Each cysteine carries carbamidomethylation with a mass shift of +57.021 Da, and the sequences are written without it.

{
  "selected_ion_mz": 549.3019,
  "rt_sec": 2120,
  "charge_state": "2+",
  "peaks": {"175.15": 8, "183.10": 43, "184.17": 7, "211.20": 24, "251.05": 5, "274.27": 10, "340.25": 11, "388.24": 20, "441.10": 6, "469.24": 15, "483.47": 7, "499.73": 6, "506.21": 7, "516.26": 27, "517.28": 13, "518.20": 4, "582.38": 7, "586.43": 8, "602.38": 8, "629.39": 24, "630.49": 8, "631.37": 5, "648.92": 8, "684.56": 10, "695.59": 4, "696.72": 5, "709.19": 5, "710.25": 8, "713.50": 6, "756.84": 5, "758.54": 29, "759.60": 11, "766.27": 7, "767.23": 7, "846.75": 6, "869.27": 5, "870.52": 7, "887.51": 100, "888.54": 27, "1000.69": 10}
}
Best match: PIEELQNVR
Posterior probability: 99%
Runners-up: n/a
Chemical formula: C47H80N14O16 | Precursor error: +1.4 ppm | Share of listed intensity explained: 72% | Backbone bonds with an ion: 8 of 8 | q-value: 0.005 | Measured neutral mass: 1096.589 Da
Assignments: 175.15 [y1+ +R], 274.27 [y2+ +V], 388.24 [y3+ +N], 516.26 [y4+ +Q], 629.39 [y5+ +L], 758.54 [y6+ +E], 887.51 [y7+ +E], 1000.69 [y8+ +I], 211.20 [b2+ +PI], 340.25 [b3+ +E], 469.24 [b4+ +E], 582.38 [b5+ +L], 870.52 [y7-NH3+], 183.10 [a2+], 630.49 [y5+ isotope], 759.60 [y6+ isotope], 888.54 [y7+ isotope]

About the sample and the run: The sample comes from Sus scrofa domesticus. Peptides were generated by digestion with trypsin. Spectra were acquired by CID fragmentation; the instrument was LTQ Orbitrap Velos. Fragments were measured at unit resolution, so match them within 0.5 m/z.